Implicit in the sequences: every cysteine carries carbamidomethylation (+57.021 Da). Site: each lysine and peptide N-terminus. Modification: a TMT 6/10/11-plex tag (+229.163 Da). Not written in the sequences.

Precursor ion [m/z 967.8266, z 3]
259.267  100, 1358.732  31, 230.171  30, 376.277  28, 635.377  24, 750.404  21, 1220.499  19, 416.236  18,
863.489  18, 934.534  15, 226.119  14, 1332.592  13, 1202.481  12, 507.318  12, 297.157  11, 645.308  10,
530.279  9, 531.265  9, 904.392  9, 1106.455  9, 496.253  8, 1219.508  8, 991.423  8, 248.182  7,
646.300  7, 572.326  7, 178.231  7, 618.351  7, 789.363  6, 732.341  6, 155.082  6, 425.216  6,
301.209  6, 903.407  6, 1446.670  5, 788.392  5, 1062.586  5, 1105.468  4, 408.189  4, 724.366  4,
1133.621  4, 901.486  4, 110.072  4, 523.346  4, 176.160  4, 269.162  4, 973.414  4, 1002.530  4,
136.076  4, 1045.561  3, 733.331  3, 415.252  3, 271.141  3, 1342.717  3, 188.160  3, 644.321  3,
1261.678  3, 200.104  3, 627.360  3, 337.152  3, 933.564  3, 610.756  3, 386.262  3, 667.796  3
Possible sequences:
  AN(deam)NN(deam)SGNSNNLLVPGAAQAIDQMK (low)
  AN(deam)N(deam)NSGNSNNLLVPGAAQAIDQMK (very low)
  ANN(deam)N(deam)SGNSNNLLVPGAAQAIDQMK (very low)
Same sequence; the site is what is uncertain.
Source protein: Small, acid-soluble spore protein A (sspA, P04831)
Interpreted peaks, assuming the first: {"376.277": "y1", "507.318": "y2", "635.377": "y3", "750.404": "y4", "863.489": "y5", "934.534": "y6", "1062.586": "y7", "1133.621": "y8", "1261.678": "y10", "1358.732": "y11", "301.209": "b1", "416.236": "b2", "530.279": "b3", "645.308": "b4", "732.341": "b5", "789.363": "b6", "903.407": "b7", "618.351": "y3-NH3", "1045.561": "y7-NH3", "973.414": "b8-NH3", "200.104": "internal-GAA", "226.119": "internal-PGA", "271.141": "internal-AAQ", "297.157": "internal-PGAA", "425.216": "internal-PGAAQ", "496.253": "internal-PGAAQA", "230.171": "whole tag"}

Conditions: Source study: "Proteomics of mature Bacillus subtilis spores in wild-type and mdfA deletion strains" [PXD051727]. Derived from Bacillus subtilis PY79. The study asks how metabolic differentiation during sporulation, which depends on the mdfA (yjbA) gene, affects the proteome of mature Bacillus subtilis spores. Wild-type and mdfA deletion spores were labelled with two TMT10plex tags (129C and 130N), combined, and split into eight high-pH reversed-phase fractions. Protein digestion was performed with trypsin. Instrument of acquisition: Orbitrap Fusion.